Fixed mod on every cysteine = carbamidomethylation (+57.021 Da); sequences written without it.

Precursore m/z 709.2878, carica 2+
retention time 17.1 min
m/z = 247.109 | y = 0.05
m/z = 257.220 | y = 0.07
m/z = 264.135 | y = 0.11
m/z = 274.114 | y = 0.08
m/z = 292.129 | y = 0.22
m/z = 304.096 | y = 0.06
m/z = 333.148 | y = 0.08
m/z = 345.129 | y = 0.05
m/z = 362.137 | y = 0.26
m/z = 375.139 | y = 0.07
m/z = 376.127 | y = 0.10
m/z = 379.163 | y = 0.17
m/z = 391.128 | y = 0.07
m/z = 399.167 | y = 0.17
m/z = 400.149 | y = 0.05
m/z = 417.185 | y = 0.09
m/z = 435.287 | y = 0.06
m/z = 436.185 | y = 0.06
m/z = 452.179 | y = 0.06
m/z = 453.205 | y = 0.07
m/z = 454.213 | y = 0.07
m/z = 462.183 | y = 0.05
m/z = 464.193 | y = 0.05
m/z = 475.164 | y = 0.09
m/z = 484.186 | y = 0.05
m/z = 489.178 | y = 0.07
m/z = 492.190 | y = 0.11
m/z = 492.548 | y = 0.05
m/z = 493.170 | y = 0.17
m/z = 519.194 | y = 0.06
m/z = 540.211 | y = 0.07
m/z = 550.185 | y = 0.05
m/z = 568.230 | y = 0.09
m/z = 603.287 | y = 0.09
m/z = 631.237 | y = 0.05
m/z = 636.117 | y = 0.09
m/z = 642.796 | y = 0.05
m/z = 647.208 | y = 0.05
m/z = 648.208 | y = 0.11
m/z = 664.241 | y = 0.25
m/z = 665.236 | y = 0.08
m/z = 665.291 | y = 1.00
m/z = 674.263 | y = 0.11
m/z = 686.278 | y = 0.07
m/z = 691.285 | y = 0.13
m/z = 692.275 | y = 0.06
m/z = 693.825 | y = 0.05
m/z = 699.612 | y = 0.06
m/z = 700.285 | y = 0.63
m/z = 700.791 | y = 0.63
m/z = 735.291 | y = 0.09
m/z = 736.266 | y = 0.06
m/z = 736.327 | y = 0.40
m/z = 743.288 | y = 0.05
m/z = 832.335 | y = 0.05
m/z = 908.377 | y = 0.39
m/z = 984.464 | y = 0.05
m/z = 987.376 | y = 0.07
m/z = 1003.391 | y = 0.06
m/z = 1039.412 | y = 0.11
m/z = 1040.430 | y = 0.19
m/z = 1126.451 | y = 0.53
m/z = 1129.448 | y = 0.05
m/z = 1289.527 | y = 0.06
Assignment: QYSMGDAPDYDR (99%)
PTMs: none; Mass error: -0.4 ppm; Cleavages seen: 8 of 11; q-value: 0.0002; Precursor neutral mass: 1416.561 Da; Order not fixed by the main ion series: G5-D6, Y10-R12
Peak annotations:
a_2	264.135
b_2	292.129
internal-MGD	304.096
b_3-NH3	362.137
b_3	379.163
internal-SMGD	391.128
y_3-NH3	436.185
y_3	453.205
b_4-H2O	492.190
b_4-NH3	493.170
y_4	568.230
b_6-H2O	664.241
y_5	665.291
prec-H2O^2	700.285
prec-H2O^2 iso1	700.791
b_7-NH3	736.266
y_6	736.327
b_8-H2O	832.335
y_8	908.377
y_9	1039.412
y_10	1126.451
y_11	1289.527

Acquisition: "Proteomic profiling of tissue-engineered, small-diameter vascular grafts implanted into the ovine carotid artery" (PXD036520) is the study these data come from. Sample species: Ovis aries. Proteins were subjected to digestion with trypsin. The experiment used timsTOF Pro as its mass spectrometer.